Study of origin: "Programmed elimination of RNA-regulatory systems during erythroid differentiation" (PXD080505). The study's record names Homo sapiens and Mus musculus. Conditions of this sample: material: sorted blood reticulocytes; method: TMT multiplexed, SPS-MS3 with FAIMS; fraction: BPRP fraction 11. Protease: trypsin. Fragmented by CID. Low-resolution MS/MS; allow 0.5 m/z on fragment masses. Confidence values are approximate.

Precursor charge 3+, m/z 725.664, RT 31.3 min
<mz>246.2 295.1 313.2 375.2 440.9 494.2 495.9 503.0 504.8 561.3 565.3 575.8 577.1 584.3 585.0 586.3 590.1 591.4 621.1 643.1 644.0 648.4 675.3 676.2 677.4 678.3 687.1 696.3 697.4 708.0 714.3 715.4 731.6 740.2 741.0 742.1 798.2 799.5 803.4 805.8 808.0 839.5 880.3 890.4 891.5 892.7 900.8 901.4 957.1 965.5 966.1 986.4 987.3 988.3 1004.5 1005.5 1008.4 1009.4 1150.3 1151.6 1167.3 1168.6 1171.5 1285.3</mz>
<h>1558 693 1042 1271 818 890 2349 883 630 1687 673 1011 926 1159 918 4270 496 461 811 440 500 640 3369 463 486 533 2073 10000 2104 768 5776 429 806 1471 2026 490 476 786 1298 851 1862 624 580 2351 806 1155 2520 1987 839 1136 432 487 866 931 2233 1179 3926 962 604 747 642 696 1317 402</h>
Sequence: (+229.16)-DGYMPSQYNSQNWEAR
Probability: 99%
PTMs: a TMT 6/10/11-plex tag on the N-terminus
Molecular formula: C91[13C]4H136N25[15N]O31S
Monoisotopic mass: 2173.9690 Da
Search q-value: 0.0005
Residues whose order the peaks leave open: D1-Y3, P5-S6, A15-R16
Annotated peaks: y2 = 246.2 | y3 = 375.2 | b6 2+ = 440.9 | y8 2+ = 503.0 | y4 = 561.3 | b3 = 565.3 | y9 2+ = 584.3 | b8 2+ = 586.3 | y10 2+ = 648.4 | y5 = 675.3 | y5 13C = 676.2 | b10 2+ = 687.1 | b4 = 696.3 | b4 13C = 697.4 | y12 2+ = 740.2 | y6 = 803.4 | y13 2+ = 805.8 | b12 2+ = 808.0 | b6 = 880.3 | y7 = 890.4 | y7 13C = 891.5 | b13 2+ = 900.8 | b14 2+ = 965.5 | y8 = 1004.5 | y8 13C = 1005.5 | b7 = 1008.4 | b7 13C = 1009.4 | b8 = 1171.5